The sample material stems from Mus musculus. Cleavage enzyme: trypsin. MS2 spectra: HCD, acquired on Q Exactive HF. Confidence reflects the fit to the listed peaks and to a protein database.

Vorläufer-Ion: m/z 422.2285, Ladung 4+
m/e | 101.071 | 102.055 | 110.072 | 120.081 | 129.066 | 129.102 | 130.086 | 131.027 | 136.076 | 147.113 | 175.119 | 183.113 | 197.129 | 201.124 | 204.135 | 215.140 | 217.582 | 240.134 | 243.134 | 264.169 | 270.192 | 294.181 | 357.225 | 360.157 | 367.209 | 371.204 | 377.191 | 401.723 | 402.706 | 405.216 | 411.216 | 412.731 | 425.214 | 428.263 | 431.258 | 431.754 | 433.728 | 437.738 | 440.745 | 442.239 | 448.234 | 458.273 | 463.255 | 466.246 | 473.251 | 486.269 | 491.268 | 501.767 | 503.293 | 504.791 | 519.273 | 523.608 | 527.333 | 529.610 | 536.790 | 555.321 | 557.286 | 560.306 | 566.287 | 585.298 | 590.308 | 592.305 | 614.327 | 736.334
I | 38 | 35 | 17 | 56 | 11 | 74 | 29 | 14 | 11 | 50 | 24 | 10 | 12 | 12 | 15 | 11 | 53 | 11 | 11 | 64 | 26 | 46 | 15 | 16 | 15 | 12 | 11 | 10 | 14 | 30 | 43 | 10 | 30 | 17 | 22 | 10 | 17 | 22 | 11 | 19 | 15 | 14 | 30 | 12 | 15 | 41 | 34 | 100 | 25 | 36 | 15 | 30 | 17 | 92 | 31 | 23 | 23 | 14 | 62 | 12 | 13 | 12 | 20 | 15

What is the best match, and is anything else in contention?
1. VDRAIEGAQRAAAMAR: secure

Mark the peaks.
- 101.07: Q immonium
- 102.06: E immonium
- 175.12: y1
- 371.20: b3
- 425.21: b4-NH3
- 437.74: y8²⁺
- 442.24: b4
- 448.23: y4
- 473.25: y9²⁺
- 491.27: y14³⁺
- 501.77: y10²⁺
- 519.27: y5
- 527.33: a5
- 529.61: y15³⁺
- 555.32: b5
- 557.29: y11-H2O²⁺
- 566.29: y11²⁺
- 590.31: y6